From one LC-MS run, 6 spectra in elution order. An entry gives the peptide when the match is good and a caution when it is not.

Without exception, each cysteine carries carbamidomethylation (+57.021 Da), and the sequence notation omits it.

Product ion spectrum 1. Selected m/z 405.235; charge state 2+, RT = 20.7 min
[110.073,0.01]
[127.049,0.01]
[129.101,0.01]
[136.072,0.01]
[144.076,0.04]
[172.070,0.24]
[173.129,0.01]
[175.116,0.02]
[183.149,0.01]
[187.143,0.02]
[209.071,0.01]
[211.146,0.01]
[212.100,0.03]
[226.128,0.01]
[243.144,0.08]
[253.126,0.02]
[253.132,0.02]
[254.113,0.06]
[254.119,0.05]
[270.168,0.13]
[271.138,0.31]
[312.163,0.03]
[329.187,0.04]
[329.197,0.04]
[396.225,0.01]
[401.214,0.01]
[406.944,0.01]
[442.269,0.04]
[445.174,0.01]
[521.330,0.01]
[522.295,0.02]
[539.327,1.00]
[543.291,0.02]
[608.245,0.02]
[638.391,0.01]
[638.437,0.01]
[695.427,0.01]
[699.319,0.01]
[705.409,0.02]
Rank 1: NGVPIGPR
ID confidence: almost certain
Alternatives: none
Bonds covered: 6 of 7
Annotation:
ion	m/z
y5	539.327
b3	271.138
b2	172.070
y5++	270.168
a3	243.144
b3-NH3	254.113
y4	442.269
y3	329.197
a2	144.076
y3-NH3	312.163
y1	175.116
b3-H2O	253.132
y5-NH3	522.295
y7	695.427
y6	638.391
internal PI-CO	183.149
internal PI	211.146
p-H2O++	396.225

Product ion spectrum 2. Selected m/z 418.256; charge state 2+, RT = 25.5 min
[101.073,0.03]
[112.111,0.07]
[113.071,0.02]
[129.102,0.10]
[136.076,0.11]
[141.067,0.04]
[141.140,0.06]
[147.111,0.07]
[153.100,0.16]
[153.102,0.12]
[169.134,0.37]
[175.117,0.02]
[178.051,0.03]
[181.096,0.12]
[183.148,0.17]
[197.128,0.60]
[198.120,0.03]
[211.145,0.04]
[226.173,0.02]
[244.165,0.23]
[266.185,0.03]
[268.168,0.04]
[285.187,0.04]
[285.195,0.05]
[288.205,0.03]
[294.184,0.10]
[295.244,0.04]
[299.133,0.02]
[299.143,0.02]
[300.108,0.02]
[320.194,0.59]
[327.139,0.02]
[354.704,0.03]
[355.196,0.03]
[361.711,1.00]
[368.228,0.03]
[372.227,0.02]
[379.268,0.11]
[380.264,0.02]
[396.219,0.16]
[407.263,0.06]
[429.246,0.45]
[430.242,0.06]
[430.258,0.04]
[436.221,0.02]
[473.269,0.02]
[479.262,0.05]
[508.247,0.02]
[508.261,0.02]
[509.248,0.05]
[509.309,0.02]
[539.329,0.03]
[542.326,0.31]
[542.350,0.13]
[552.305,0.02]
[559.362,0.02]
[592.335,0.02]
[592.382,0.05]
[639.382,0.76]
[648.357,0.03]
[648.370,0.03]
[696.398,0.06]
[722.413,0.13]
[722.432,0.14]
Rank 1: [Delta:H(2)C(2)]-LGPLGQPK
ID confidence: about even
Alternatives: none
Annotation:
ion	m/z
y6	639.382
b2	197.128
y6++	320.194
y4	429.246
a2	169.134
y5	542.326
y2	244.165
internal PL-CO	183.148
internal PLGQ	396.219
a4	379.268
y1-H2O	129.102
b3	294.184
y1	147.111
a1	112.111
b4	407.263
y7	696.398
y4 iso1	430.242
internal GPL	268.168
internal PL	211.145
a3	266.185
immonium Q	101.073
y3-NH3	355.196
y3	372.227
b6	592.335

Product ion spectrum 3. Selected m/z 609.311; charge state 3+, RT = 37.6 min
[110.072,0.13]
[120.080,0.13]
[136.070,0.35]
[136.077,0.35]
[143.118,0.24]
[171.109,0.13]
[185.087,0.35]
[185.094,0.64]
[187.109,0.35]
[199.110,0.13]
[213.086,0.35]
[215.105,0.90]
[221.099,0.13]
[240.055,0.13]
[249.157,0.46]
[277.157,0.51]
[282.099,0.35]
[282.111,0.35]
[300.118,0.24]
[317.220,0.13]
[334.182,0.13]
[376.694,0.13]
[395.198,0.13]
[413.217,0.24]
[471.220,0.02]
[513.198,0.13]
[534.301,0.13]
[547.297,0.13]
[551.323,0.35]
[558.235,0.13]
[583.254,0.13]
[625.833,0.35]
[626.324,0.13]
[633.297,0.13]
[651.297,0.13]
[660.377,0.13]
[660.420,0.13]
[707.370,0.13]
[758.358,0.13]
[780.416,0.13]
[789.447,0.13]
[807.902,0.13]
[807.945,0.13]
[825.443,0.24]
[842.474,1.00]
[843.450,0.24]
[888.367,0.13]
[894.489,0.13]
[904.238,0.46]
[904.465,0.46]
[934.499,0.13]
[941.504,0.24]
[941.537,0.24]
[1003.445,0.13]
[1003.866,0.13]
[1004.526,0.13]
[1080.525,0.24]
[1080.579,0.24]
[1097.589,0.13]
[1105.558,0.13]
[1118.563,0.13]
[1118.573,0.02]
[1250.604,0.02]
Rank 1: [Delta:H(2)C(2)]-DASLYGLGENTQPHGIK
ID confidence: more likely than not
Alternatives: none
Annotation:
ion	m/z
a2	185.094
immonium Y	136.077
b2	213.086
b3-H2O	282.111
y5	551.323
y12++	625.833
b3	300.118
b4	413.217
y10	1080.525
immonium H	110.072
y3	317.220
b4-H2O	395.198
y5-NH3	534.301
b5-H2O	558.235
y12++ iso1	626.324
b6	633.297
y13++	707.370
y7	780.416
y8	894.489
y12	1250.604

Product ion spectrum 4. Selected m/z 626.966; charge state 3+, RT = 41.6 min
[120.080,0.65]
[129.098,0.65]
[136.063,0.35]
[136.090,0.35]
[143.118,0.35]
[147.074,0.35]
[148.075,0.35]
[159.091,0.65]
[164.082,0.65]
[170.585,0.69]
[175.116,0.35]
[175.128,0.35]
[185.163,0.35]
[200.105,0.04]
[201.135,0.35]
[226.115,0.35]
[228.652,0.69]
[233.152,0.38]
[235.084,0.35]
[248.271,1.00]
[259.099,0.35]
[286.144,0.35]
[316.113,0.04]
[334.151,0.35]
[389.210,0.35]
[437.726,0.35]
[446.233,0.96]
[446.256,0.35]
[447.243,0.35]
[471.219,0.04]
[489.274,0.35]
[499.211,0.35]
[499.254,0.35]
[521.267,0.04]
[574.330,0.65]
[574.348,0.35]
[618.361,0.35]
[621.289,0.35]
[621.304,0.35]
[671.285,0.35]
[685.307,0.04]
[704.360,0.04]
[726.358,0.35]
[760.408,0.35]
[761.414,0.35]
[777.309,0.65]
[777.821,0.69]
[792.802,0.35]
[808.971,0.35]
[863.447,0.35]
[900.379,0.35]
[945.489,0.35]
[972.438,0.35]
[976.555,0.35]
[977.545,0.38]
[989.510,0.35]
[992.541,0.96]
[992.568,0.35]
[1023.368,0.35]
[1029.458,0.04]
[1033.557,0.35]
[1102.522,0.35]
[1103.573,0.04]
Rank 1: [Delta:H(2)C(2)]-HYTAYDLDNWKGVDR
ID confidence: highly likely
Alternatives: none
Bonds covered: 11 of 14
Annotation:
ion	m/z
y4	446.233
immonium W	159.091
b1	164.082
y5	574.330
b6	777.309
a1	136.090
y1	175.116
y3	389.210
y7++	437.726
y4 iso1	447.243
b4	499.211
p-NH3+++	621.289
y12++	726.358
y6	760.408
y8-NH3	972.438
y8	989.510
y9	1102.522

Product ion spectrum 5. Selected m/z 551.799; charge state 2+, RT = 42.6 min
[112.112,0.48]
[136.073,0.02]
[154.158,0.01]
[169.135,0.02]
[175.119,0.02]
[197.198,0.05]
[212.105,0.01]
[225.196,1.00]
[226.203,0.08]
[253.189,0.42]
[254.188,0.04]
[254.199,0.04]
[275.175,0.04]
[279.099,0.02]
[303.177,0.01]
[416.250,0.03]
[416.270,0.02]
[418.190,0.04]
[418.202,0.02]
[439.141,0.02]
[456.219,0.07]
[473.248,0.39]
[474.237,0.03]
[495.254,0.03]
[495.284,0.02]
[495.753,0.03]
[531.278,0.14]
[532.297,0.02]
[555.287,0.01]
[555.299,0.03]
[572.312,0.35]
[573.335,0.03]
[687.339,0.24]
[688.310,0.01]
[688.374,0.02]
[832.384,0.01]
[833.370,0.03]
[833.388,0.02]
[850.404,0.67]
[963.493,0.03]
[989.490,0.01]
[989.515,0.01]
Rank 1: [Delta:H(2)C(2)]-LLYDVPNSR
ID confidence: more likely than not
Alternatives: none
Annotation:
ion	m/z
a2	225.196
y7	850.404
a1	112.112
b2	253.189
y4	473.248
y5	572.312
y6	687.339
b4	531.278
a2 iso1	226.203
y4-NH3	456.219
b2 iso1	254.188
b3	416.250
y7-NH3	833.370
y8	963.493
y1	175.119
internal YD	279.099
immonium Y	136.073
internal PN	212.105
y5-NH3	555.287
y7-H2O	832.384

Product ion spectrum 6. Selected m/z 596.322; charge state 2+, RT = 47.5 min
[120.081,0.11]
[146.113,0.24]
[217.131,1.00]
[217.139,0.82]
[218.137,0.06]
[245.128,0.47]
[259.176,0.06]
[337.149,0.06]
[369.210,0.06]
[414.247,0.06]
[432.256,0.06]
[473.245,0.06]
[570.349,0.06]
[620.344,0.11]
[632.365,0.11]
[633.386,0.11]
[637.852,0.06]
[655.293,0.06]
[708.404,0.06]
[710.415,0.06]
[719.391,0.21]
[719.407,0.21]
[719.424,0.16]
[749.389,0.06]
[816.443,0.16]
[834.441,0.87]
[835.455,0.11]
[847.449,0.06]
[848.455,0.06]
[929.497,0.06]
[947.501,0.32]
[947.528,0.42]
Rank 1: [Delta:H(2)C(2)]-AFIDSSISVAR
ID confidence: more likely than not
Alternatives: none
Annotation:
ion	m/z
a2	217.131
y8	834.441
b2	245.128
y9	947.528
y7	719.407
y8-H2O	816.443
immonium F	120.081
y6	632.365
y8 iso1	835.455
a2 iso1	218.137
y4-H2O	414.247
y4	432.256
b4	473.245
b8	847.449
b8 iso1	848.455
y9-H2O	929.497

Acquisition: The sample was obtained from Vitis vinifera. Cleaved with trypsin. Spectrometer: TripleTOF 6600.